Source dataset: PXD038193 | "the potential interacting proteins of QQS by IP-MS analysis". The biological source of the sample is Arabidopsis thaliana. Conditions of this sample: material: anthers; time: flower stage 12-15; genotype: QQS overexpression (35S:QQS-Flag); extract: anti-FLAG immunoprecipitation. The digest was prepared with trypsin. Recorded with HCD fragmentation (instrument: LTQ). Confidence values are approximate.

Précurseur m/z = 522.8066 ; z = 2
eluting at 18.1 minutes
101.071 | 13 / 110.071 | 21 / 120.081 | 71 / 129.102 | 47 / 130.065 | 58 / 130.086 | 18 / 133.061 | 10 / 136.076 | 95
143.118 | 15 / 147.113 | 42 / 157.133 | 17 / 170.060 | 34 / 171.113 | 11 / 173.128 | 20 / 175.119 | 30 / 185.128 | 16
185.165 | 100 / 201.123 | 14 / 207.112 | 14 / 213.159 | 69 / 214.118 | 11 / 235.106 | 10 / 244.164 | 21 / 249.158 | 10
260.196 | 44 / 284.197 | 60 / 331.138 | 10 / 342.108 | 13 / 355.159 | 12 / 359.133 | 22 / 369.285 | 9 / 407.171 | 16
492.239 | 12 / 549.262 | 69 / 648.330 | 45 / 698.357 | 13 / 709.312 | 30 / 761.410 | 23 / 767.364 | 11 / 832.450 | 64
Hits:
1. IVALVGGSGSGK | 0.99
Modified residues: none | Elemental formula: C45H81N13O15 | Theoretical neutral mass: 1043.5975 Da | Mass error: +1.1 ppm | Matched intensity: 51% | Bonds covered: 6 of 11 | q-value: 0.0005 | Order not shown by the fragments: I1-V2, G7-G11
Fragment ions:
185.165  a(2)
213.159  b(2)
549.262  y(7)
832.450  y(10)
284.197  b(3)
129.102  y(1)-H2O
648.330  y(8)
147.113  y(1)
761.410  y(9)
130.086  y(1)-NH3
157.133  int. AL-CO
185.128  int. AL
143.118  int. VA-CO
492.239  y(6)
171.113  int. VA
214.118  int. VGG